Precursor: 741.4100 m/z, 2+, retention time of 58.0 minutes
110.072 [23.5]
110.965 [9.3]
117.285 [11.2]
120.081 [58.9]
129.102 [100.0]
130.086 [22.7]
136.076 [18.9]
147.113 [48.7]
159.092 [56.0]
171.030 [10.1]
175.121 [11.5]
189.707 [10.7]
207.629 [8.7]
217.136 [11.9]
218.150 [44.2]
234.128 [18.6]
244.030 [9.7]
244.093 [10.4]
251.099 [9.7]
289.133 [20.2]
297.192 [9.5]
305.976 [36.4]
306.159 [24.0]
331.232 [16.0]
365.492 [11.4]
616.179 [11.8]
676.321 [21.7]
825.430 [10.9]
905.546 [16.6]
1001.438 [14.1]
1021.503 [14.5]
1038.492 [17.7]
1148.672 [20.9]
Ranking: {"WFDKSFNLIIAK": "99%"}
Molecular formula: C73H108N16O17; Theoretical neutral mass: 1480.8078 Da; Mass error: -1.6 ppm; Share of listed intensity explained: 57%; Backbone bonds with an ion: 6 of 11; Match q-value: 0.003; Measured neutral mass: 1480.805 Da; Residues the ladder does not order: W1-F2, D3-K4, S5-L8
Peak assignments:
120.081 → F immonium
129.102 → y1-18
130.086 → y1-17
147.113 → y1
159.092 → W immonium
218.150 → y2
306.159 → a2
331.232 → y3
905.546 → y8
1038.492 → b8
1148.672 → y10

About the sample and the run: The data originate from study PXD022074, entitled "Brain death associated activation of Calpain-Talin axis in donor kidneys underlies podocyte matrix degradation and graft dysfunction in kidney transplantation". Species: Homo sapiens. The study asks whether proteolytic degradation of podocyte cytoskeletal proteins in kidneys donated after brain death relates to post-transplant graft dysfunction. Pooled donor kidney biopsies from suboptimal and good outcome groups were separated by SDS-PAGE, and gel lanes were cut into slices for protein topography and migration analysis (PROTOMAP). Each pool was run in two aliquot lanes. The sample: run type: fraction series; material: kidney cortex biopsy, pooled; fraction: gel slice 11. The proteins were cleaved with trypsin. Which instrument? Q Exactive HF.